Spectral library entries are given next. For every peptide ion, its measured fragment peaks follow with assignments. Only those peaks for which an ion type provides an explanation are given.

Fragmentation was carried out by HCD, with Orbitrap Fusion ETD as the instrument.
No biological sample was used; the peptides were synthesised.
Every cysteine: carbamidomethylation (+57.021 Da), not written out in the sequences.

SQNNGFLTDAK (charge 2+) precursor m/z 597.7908
(129.102) 8 <y_1-H2O+>
(130.086) 4 <y_1-NH3+>
(147.113) 10 <y_1+>
(188.103) 6 <a_2+>
(198.087) 5 <b_2-H2O+>
(199.071) 10 <b_2-NH3+>
(201.123) 3 <y_2-NH3+>
(216.098) 67 <b_2+>
(218.150) 30 <y_2+>
(229.093) 4 <int. NN>
(313.116) 5 <b_3-NH3+>
(330.138) 8 <b_3+>
(333.176) 17 <y_3+>
(427.158) 4 <b_4-NH3+>
(433.182) 4 <int. NNGF>
(434.224) 39 <y_4+>
(444.181) 4 <b_4+>
(484.176) 5 <b_5-NH3+>
(545.270) 7 <y_10-H2O++>
(547.309) 38 <y_5+>
(694.378) 16 <y_6+>
(751.396) 46 <y_7+>
(865.441) 33 <y_8+>
(961.477) 4 <y_9-H2O+>
(962.455) 23 <y_9-NH3+>
(979.484) 100 <y_9+>
(1090.511) 6 <y_10-NH3+>
Conf.: 0.99

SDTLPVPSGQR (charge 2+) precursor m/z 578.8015
(169.133) 5 <int. PV-CO>
(197.128) 4 <int. PV>
(203.066) 5 <b_2+>
(272.645) 3 <y_5++>
(276.118) 2 <a_3+>
(286.103) 24 <b_3-H2O+>
(304.113) 27 <b_3+>
(370.706) 5 <y_7++>
(389.202) 3 <a_4+>
(399.187) 9 <b_4-H2O+>
(417.196) 2 <b_4+>
(427.248) 2 <y_8++>
(514.250) 1 <b_5+>
(527.254) 2 <y_5-NH3+>
(544.283) 26 <y_5+>
(643.353) 3 <y_6+>
(723.377) 2 <y_7-NH3+>
(740.404) 100 <y_7+>
(853.489) 2 <y_8+>
(954.531) 1 <y_9+>
Conf.: 0.99